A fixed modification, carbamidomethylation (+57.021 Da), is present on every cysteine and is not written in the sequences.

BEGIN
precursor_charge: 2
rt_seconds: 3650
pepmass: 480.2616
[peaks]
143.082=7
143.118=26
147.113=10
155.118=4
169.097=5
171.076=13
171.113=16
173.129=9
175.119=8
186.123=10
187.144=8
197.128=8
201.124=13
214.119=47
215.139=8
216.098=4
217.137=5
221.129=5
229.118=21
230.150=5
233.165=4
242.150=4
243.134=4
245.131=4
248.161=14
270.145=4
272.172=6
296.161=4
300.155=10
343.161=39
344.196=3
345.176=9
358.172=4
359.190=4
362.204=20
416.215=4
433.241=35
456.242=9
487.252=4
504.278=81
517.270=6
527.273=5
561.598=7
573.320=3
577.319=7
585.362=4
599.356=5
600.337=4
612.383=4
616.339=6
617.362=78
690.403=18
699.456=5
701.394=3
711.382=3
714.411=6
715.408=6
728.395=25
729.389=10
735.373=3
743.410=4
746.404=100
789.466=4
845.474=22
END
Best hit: (+43.01)-AVELAANTK
How sure: very high, 99%
Other candidates: none found
PTMs: carbamylation on the N-terminus
Elemental formula: C40H70N12O15
Calculated monoisotopic mass: 958.5084 Da
Precursor mass error: +0.3 ppm
Share of listed intensity explained: 70%
Source protein: Transketolase (TKT, P29401)
Precursor neutral mass: 958.509 Da
What each peak is: 147.113 (y1) | 248.161 (y2) | 362.204 (y3) | 433.241 (y4) | 504.278 (y5) | 617.362 (y6) | 746.404 (y7) | 845.474 (y8) | 214.119 (b2) | 343.161 (b3) | 456.242 (b4) | 230.150 (y2-18) | 344.196 (y3-18) | 345.176 (y3-17) | 416.215 (y4-17) | 487.252 (y5-17) | 599.356 (y6-18) | 600.337 (y6-17) | 728.395 (y7-18) | 186.123 (a2) | 143.082 (int AA) | 201.124 (int VE-28) | 215.139 (int EL-28) | 216.098 (int NT) | 229.118 (int VE) | 243.134 (int EL) | 358.172 (int AANT)

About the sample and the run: Sampled organism(s): Homo sapiens. Conditions of this sample: strain: NB4; material: cells; medium: RPMI-1640; method: label-free nanoLC-MS/MS, Q Exactive, Top10 HCD. The proteins were cleaved with trypsin. Ions fragmented via HCD.